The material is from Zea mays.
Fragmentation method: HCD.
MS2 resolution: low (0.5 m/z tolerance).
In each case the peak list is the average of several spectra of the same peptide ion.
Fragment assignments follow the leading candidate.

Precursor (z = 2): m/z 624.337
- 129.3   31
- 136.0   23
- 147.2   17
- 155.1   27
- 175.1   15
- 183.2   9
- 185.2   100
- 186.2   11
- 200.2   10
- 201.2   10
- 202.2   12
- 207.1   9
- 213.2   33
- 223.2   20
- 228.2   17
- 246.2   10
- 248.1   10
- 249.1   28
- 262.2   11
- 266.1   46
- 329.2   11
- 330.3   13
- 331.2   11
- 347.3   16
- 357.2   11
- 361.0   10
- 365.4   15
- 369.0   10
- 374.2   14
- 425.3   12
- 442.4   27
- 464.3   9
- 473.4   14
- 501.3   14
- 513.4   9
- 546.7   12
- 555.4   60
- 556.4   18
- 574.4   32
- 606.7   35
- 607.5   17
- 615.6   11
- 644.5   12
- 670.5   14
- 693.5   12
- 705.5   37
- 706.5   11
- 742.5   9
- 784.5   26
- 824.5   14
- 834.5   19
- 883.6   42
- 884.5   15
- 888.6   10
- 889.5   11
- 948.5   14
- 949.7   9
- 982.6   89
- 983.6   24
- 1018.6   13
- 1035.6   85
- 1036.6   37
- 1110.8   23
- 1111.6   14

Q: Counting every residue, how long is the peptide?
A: A total of 11 residues.

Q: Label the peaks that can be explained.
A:
y1	147.2
a2	185.2
b2	213.2
y2-H2O	228.2
y2	246.2
y3	374.2
y4	473.4
y5	574.4
p-H2O++	615.6
y6	705.5
y6 isotope	706.5
y7	834.5
y8	948.5
y8 isotope	949.7
y9	1035.6
y9 isotope	1036.6

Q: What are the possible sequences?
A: VISNEMTVQVK
Posterior probability: 0.99

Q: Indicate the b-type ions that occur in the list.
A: b2.